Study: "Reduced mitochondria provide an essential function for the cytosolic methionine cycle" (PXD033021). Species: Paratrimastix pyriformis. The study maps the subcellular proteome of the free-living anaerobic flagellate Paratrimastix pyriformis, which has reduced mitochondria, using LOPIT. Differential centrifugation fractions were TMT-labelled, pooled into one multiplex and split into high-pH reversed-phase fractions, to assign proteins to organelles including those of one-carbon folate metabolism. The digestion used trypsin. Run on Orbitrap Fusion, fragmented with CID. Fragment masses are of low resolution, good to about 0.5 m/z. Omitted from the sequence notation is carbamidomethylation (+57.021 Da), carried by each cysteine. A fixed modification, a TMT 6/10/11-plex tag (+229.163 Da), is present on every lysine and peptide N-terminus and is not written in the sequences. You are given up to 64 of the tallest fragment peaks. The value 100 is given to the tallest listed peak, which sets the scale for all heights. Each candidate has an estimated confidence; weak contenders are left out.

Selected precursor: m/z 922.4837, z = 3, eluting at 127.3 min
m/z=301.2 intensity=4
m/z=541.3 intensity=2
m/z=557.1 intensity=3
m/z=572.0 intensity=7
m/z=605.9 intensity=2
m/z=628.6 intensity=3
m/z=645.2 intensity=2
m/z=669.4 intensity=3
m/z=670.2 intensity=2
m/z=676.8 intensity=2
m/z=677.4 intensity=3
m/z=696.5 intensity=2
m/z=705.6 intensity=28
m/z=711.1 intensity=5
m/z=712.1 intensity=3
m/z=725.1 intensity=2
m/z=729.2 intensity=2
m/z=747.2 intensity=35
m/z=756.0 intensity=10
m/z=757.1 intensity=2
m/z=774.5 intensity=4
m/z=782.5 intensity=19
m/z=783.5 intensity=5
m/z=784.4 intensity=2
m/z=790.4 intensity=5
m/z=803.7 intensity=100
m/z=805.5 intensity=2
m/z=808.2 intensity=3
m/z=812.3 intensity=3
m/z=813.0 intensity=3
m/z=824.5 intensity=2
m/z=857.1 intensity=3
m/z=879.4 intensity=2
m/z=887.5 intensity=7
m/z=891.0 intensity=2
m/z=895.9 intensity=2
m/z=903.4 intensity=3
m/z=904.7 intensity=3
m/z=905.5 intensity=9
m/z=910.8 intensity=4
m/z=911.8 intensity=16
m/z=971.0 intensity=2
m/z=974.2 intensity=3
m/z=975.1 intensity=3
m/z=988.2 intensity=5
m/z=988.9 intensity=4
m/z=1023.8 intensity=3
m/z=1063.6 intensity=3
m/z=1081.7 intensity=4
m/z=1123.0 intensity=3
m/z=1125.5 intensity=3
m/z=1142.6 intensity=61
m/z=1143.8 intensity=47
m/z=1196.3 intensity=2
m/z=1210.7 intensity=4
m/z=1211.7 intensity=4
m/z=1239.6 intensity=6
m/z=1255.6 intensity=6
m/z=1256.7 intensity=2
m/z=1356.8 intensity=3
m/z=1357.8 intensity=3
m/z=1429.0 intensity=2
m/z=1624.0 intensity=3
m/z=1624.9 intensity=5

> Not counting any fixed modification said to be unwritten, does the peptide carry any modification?
None.

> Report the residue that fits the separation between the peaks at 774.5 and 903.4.
Observed difference: 128.9. Matching residue: glutamate (E). Residue mass: 129.0.

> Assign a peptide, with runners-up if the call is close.
APGTLLPMAEQATLPAAEEDQINR
Chance of being right: 99%

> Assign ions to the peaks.
645.2 -> y_5; 774.5 -> y_6; 903.4 -> y_7; 1142.6 -> y_10; 572.0 -> y_10^2; 1255.6 -> y_11; 301.2 -> b_1; 669.4 -> b_5; 782.5 -> b_6; 879.4 -> b_7; 1081.7 -> b_9; 1210.7 -> b_10; 705.6 -> b_12^2; 756.0 -> b_13^2; 1624.0 -> b_14; 1125.5 -> y_10-17; 1063.6 -> b_9-18; 747.2 -> b_13-18^2; 803.7 -> b_14-18^2; 887.5 -> b_16-18^2; 783.5 -> b_6 iso1; 1143.8 -> y_10 iso1; 1256.7 -> y_11 iso1

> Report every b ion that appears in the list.
b1, b5, b6, b7, b9, b10, b12, b13 and b14.

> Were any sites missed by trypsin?
Zero missed sites.